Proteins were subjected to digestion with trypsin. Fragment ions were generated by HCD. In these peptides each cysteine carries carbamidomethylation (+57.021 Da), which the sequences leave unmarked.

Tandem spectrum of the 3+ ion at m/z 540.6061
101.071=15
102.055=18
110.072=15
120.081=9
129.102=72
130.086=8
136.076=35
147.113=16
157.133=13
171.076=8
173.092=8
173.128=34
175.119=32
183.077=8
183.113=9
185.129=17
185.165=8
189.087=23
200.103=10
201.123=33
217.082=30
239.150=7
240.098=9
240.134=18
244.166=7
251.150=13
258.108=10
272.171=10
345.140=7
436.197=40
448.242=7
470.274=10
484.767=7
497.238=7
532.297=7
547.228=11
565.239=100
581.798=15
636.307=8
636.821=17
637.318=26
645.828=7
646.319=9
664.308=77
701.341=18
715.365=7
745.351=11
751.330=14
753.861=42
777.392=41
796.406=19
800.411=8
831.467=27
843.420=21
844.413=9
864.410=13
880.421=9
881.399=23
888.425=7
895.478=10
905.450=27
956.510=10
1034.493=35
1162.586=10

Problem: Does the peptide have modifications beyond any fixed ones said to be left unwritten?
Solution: No.

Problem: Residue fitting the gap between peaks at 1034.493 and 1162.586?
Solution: Observed 128.093, residue mass 128.095, matched to lysine (K).

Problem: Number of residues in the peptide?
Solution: It contains 13 residues.

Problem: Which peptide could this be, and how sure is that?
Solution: LSEQKEQLVETCR [0.99]

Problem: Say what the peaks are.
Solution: imm. Q at 101.071; imm. E at 102.055; a2 at 173.128; y1 at 175.119; b2-18 at 183.113; int SE-28 at 189.087; b2 at 201.123; int SE at 217.082; int EQ-18 at 240.098; int EQ at 258.108; int SEQ at 345.140; y3 at 436.197; y4-18 at 547.228; y4 at 565.239; y9^2 at 581.798; y10-18^2 at 636.821; y10-17^2 at 637.318; y10^2 at 645.828; y5 at 664.308; y11-18^2 at 701.341; b6 at 715.365; y12-17^2 at 745.351; y12^2 at 753.861; y6 at 777.392; b7 at 843.420; y7-17 at 888.425; y7 at 905.450; b8 at 956.510; y8 at 1034.493; y9 at 1162.586

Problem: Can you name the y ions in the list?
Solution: y1, y3, y4, y5, y6, y7, y8, y9, y10 and y12.